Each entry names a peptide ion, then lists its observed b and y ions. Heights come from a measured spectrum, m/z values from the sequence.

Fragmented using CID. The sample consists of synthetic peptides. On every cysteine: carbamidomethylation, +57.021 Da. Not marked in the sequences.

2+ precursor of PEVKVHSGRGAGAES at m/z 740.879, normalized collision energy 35
227.10, 6 [b(2)+]
326.17, 13 [b(3)+]
454.27, 13 [b(4)+]
464.72, 3 [y(10)++]
491.21, 1 [y(6)+]
514.25, 5 [y(11)++]
553.33, 17 [b(5)+]
559.81, 14 [b(11)++]
578.30, 9 [y(12)++]
588.32, 7 [b(12)++]
623.84, 18 [b(13)++]
627.83, 67 [y(13)++]
647.31, 3 [y(7)+]
688.36, 99 [b(14)++]
690.39, 18 [b(6)+]
692.35, 20 [y(14)++]
704.33, 15 [y(8)+]
777.43, 6 [b(7)+]
791.36, 36 [y(9)+]
834.45, 1 [b(8)+]
928.42, 100 [y(10)+]
990.55, 6 [b(9)+]
1027.49, 48 [y(11)+]
1118.61, 1 [b(11)+]
1155.59, 13 [y(12)+]
1254.65, 3 [y(13)+]

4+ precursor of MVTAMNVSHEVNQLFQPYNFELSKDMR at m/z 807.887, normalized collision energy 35
306.16, 8 [y(2)+]
550.75, 3 [b(10)++]
596.63, 1 [y(14)+++]
600.28, 3 [b(11)++]
636.31, 1 [y(5)+]
639.32, 4 [y(15)+++]
648.28, 3 [b(6)+]
651.81, 1 [y(10)++]
657.30, 6 [b(12)++]
677.33, 8 [y(16)+++]
700.34, 44 [y(11)++]
710.35, 2 [y(17)+++]
721.33, 37 [b(13)++]
747.35, 3 [b(7)+]
749.40, 1 [y(6)+]
764.37, 34 [y(12)++]
777.87, 41 [b(14)++]
799.05, 13 [y(19)+++]
828.07, 4 [y(20)+++]
834.38, 2 [b(8)+]
837.90, 100 [y(13)++]
851.41, 12 [b(15)++]
861.09, 4 [y(21)+++]
894.44, 22 [y(14)++]
899.10, 5 [y(22)+++]
915.44, 8 [b(16)++]
942.78, 15 [y(23)+++]
958.47, 9 [y(15)++]
963.96, 3 [b(17)++]
966.46, 13 [y(24)+++]
975.13, 2 [b(25)+++]
1000.14, 73 [y(25)+++]
1015.49, 18 [y(16)++]
1025.51, 2 [y(8)+]
1033.17, 9 [y(26)+++]
1065.03, 2 [y(17)++]
1100.49, 2 [b(10)+]
1102.52, 2 [b(19)++]
1129.55, 1 [y(18)++]
1199.55, 7 [b(11)+]
1241.59, 1 [y(20)++]
1313.60, 2 [b(12)+]
1348.15, 2 [y(22)++]
1399.67, 2 [y(11)+]
1441.66, 2 [b(13)+]

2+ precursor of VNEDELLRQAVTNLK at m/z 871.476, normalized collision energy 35
260.20, 4 [y(2)+]
343.16, 2 [b(3)+]
374.24, 11 [y(3)+]
458.19, 12 [b(4)+]
475.29, 34 [y(4)+]
485.25, 1 [b(8)++]
521.82, 2 [y(9)++]
549.28, 5 [b(9)++]
574.36, 13 [y(5)+]
578.36, 7 [y(10)++]
584.80, 12 [b(10)++]
587.23, 3 [b(5)+]
634.34, 16 [b(11)++]
642.89, 62 [y(11)++]
645.39, 8 [y(6)+]
684.86, 6 [b(12)++]
700.31, 33 [b(6)+]
741.88, 5 [b(13)++]
764.92, 7 [y(13)++]
773.45, 8 [y(7)+]
798.42, 19 [b(14)++]
813.40, 9 [b(7)+]
821.94, 14 [y(14)++]
929.55, 19 [y(8)+]
969.50, 23 [b(8)+]
1042.64, 15 [y(9)+]
1097.56, 16 [b(9)+]
1155.72, 12 [y(10)+]
1168.60, 47 [b(10)+]
1267.66, 100 [b(11)+]
1284.76, 6 [y(11)+]
1368.71, 26 [b(12)+]
1399.79, 3 [y(12)+]
1482.75, 28 [b(13)+]
1528.83, 2 [y(13)+]
1595.84, 23 [b(14)+]

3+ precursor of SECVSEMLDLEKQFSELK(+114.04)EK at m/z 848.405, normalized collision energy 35
276.16, 2 [y(2)+]
377.11, 11 [b(3)+]
424.23, 2 [y(6)++]
476.18, 6 [b(4)+]
497.76, 1 [y(7)++]
518.29, 12 [y(3)+]
561.79, 2 [y(8)++]
563.21, 4 [b(5)+]
625.84, 7 [y(9)++]
631.38, 12 [y(4)+]
690.36, 7 [y(10)++]
692.26, 4 [b(6)+]
711.32, 3 [b(12)++]
746.90, 13 [y(11)++]
760.42, 12 [y(5)+]
775.35, 10 [b(13)++]
804.42, 21 [y(12)++]
823.30, 4 [b(7)+]
860.96, 10 [y(13)++]
892.40, 4 [b(15)++]
926.48, 17 [y(14)++]
936.38, 3 [b(8)+]
956.92, 2 [b(16)++]
991.00, 9 [y(15)++]
994.52, 12 [y(7)+]
1013.46, 8 [b(17)++]
1034.52, 1 [y(16)++]
1051.41, 3 [b(9)+]
1084.05, 79 [y(17)++]
1122.58, 6 [y(8)+]
1134.53, 9 [b(18)++]
1164.49, 100 [b(10)+]
1199.05, 11 [b(19)++]
1250.67, 1 [y(9)+]
1293.53, 2 [b(11)+]
1421.63, 1 [b(12)+]
1549.69, 1 [b(13)+]

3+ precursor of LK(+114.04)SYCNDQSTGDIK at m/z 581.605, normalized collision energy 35
216.63, 3 [y(4)++]
260.20, 32 [y(2)+]
303.67, 2 [b(4)++]
310.67, 4 [y(6)++]
356.23, 23 [b(2)+]
375.22, 19 [y(3)+]
383.68, 11 [b(5)++]
432.25, 44 [y(4)+]
440.70, 10 [b(6)++]
443.26, 10 [b(3)+]
489.23, 35 [y(9)++]
498.22, 51 [b(7)++]
533.29, 46 [y(5)+]
562.25, 100 [b(8)++]
569.25, 63 [y(10)++]
606.32, 33 [b(4)+]
620.33, 93 [y(6)+]
650.78, 11 [y(11)++]
656.29, 7 [b(10)++]
684.80, 4 [b(11)++]
694.29, 23 [y(12)++]
742.31, 63 [b(12)++]
748.38, 29 [y(7)+]
766.36, 20 [b(5)+]
798.85, 18 [b(13)++]
815.36, 9 [y(13)++]
863.41, 15 [y(8)+]
880.40, 10 [b(6)+]
977.45, 9 [y(9)+]
995.43, 6 [b(7)+]